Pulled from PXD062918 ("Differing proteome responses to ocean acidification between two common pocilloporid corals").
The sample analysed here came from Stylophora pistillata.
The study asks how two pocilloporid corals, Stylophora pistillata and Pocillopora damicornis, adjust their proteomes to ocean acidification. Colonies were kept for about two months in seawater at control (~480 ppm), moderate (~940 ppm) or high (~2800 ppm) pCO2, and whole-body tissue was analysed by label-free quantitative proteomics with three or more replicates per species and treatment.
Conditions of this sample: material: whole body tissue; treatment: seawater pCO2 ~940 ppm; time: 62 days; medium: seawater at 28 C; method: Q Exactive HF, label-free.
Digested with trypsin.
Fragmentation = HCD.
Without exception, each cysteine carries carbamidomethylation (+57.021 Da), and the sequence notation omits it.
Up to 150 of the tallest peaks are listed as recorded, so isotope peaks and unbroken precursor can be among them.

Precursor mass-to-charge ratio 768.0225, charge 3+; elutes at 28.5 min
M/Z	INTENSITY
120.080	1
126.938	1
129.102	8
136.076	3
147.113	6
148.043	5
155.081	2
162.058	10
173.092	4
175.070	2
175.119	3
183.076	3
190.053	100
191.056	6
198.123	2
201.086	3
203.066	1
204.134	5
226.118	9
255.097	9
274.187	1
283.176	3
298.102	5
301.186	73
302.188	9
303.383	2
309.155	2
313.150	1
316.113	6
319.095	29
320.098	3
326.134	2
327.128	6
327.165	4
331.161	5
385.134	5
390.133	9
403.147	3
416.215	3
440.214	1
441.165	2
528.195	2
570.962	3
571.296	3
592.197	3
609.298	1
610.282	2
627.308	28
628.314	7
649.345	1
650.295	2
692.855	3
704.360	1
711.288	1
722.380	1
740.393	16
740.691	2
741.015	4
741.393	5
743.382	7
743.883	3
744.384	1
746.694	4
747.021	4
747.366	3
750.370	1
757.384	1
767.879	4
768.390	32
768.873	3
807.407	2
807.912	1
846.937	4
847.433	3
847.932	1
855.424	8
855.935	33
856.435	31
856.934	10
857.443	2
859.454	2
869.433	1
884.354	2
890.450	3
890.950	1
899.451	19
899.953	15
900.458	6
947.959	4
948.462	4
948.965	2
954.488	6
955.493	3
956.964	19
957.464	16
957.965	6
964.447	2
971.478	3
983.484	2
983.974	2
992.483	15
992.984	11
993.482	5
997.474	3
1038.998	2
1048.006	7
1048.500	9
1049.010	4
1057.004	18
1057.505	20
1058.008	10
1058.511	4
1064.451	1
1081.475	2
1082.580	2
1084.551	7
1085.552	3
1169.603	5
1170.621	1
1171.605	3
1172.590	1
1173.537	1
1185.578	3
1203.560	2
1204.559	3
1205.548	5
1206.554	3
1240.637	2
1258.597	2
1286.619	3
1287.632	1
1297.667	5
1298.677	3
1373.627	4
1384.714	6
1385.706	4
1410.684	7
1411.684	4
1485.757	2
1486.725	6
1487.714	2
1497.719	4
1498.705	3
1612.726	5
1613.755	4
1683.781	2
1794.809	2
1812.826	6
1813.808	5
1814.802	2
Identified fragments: y1-18 at 129.102; y1 at 147.113; int(PG) at 155.081; a1 at 162.058; int(EA-28) at 173.092; int(DS-28) at 175.070; int(EA-18) at 183.076; b1 at 190.053; b1+i at 191.056; int(PQ-28) at 198.123; int(EA) at 201.086; int(DS) at 203.066; y2 at 204.134; int(PQ) at 226.118; b2-64 at 255.097; y3-18 at 283.176; int(EAD-18) at 298.102; y3 at 301.186; y3+i at 302.188; int(PQT-18) at 309.155; int(SPQ) at 313.150; int(EAD) at 316.113; b2 at 319.095; b2+i at 320.098; b3-64 at 326.134; int(PND) at 327.128; int(PQT) at 327.165; b3 at 390.133; int(EADS) at 403.147; y4 at 416.215; int(DLPN) at 440.214; b5-64 at 528.195; b5 at 592.197; y6-18 at 609.298; y6-17 at 610.282; y6 at 627.308; y6+i at 628.314; y13^2 at 649.345; y14^2 at 692.855; y7-18 at 722.380; y7 at 740.393; y7+i at 741.393; y15^2 at 743.382; y15^2+i at 743.883; y15^2+2i at 744.384; y16^2 at 807.407; y16^2+i at 807.912; y17-18^2 at 846.937; y17-18^2+i at 847.433; y17-18^2+2i at 847.932; y8 at 855.424; y17^2 at 855.935; y17^2+i at 856.435; y17^2+2i at 856.934; y17^2+3i at 857.443; y18-18^2 at 890.450; y18-18^2+i at 890.950; y18^2 at 899.451; y18^2+i at 899.953; y18^2+2i at 900.458; y19-18^2 at 947.959; y19-18^2+i at 948.462; y19-18^2+2i at 948.965; y9 at 954.488; y9+i at 955.493; y19^2 at 956.964; y19^2+i at 957.464; y19^2+2i at 957.965; y20-18^2 at 983.484; y20^2 at 992.483; y20^2+i at 992.984; y20^2+2i at 993.482; y21-18^2 at 1048.006; y21-18^2+i at 1048.500; y21-18^2+2i at 1049.010; y21^2 at 1057.004; y21^2+i at 1057.505; y21^2+2i at 1058.008; y21^2+3i at 1058.511; y10 at 1082.580; y13 at 1297.667; y13+i at 1298.677; y14 at 1384.714; y14+i at 1385.706; y15 at 1485.757
Hits:
- (+42.01)-M(+15.99)EADSPQTSGASKVDLPNDPGK - 99%
Precursor mass error: +1.1 ppm | Explained intensity: 77% | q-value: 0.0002 | Observed mass: 2301.046 Da | Order taken from the database: G10-S12, P17-N18